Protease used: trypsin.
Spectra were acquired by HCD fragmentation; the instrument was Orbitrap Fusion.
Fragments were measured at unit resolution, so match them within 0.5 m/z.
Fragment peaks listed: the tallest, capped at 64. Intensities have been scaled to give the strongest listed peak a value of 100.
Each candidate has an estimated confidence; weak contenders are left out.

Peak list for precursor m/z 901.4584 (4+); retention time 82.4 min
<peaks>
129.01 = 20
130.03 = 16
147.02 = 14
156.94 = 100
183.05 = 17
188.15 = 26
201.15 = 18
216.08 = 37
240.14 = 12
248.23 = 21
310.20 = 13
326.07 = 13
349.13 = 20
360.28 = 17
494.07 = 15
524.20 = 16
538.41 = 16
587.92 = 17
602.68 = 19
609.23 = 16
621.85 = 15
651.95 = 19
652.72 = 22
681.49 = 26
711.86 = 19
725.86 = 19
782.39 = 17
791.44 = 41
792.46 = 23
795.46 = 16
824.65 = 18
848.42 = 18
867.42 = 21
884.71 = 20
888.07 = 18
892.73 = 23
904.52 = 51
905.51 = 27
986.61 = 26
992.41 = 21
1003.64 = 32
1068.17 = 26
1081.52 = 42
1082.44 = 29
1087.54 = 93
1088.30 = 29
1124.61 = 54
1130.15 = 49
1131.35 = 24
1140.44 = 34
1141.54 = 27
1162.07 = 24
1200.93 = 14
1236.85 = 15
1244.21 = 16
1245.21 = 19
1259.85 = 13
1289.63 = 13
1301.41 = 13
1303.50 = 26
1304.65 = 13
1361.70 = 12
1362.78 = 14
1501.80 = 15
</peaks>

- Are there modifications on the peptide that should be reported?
  No, none to report.

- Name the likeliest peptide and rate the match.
  NTQGTTTSSHTSASADIEKAILEQQVLAEELTTK
Posterior probability: 99%

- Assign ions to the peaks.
  m/z 1087.54: y31+++
m/z 904.52: y8+
m/z 1130.15: y32+++
m/z 791.44: y7+
m/z 216.08: b2+
m/z 1003.64: y9+
m/z 905.51: y8+ isotope
m/z 681.49: b14++
m/z 986.61: y9-NH3+ or b20-NH3++
m/z 188.15: a2+
m/z 792.46: y7+ isotope
m/z 248.23: y2+
m/z 349.13: y3+
m/z 782.39: b23+++
m/z 1244.21: y23++
m/z 1236.85: b24++
m/z 1501.80: y13+
m/z 147.02: y1+
m/z 1200.93: y22++
m/z 326.07: b3-H2O+
m/z 1259.85: y11+
m/z 1361.70: b14+

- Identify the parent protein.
  Microtubule-actin cross-linking factor 1, isoforms 1/2/3/4 (Macf1, Q9QXZ0), residues 1444 to 1477.

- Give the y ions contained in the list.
  y1, y2, y3, y7, y8, y9, y11, y13, y22, y23, y31 and y32.

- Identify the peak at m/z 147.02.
  The peak at m/z 147.02 belongs to y1+, i.e. the last residue (K), charge 1+.